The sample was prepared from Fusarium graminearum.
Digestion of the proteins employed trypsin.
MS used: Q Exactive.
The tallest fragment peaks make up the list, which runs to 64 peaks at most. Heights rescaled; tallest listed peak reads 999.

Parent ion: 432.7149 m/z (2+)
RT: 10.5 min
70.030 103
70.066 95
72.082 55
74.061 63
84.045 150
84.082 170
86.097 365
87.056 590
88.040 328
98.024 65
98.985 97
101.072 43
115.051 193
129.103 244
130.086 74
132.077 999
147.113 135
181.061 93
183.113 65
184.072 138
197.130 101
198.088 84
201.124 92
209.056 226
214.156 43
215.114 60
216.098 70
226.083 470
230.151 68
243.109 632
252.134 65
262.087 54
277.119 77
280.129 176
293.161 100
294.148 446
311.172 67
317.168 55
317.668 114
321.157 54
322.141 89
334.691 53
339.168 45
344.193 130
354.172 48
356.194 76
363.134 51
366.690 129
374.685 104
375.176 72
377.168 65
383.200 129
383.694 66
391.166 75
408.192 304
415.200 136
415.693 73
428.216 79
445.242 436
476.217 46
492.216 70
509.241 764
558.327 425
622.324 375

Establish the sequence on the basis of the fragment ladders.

Precursor (2+) at m/z 432.7149: neutral mass 863.415 Da.

y series, C-terminal residue first, counted from water plus a proton (19.018):
y1 147.113: +128.095 = K
y2 294.148: +147.035 = M(+15.99)
y3 408.192: +114.044 = N
y4 509.241: +101.049 = T
y5 622.324: +113.083 = L/I
The last y ion falls 242.10 short of MH+, which corresponds to a mass that would fit N + Q

b series, N-terminal residue first, counted from a proton (1.007):
b2 243.109: +242.102 = a mass that would fit N + Q
b3 356.194: +113.085 = L/I

Together the steps give (242.102 Da)LTNM(ox)K, with each open stretch written as its mass. Read L as L or I.

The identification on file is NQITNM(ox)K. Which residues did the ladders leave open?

- NQ: calculated 242.102, observed 242.102
The peptide's calculated mass is 863.417 Da.

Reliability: 99%
Annotation: 74.061 = imm(T); 84.045 = imm(Q-17); 84.082 = imm(K-17); 86.097 = imm(L/I); 87.056 = a1; 101.072 = imm(Q); 129.103 = y1-18; 130.086 = y1-17; 147.113 = y1; 198.088 = int TN-18; 215.114 = a2; 216.098 = int TN; 226.083 = b2-17; 230.151 = y2-64; 243.109 = b2; 262.087 = int NM(ox); 277.119 = y2-17; 294.148 = y2; 339.168 = b3-17; 344.193 = y3-64; 356.194 = b3; 363.134 = int TNM(ox); 366.690 = y6-18^2; 391.166 = y3-17; 408.192 = y3; 445.242 = y4-64; 476.217 = int ITNM(ox); 492.216 = y4-17; 509.241 = y4; 558.327 = y5-64; 622.324 = y5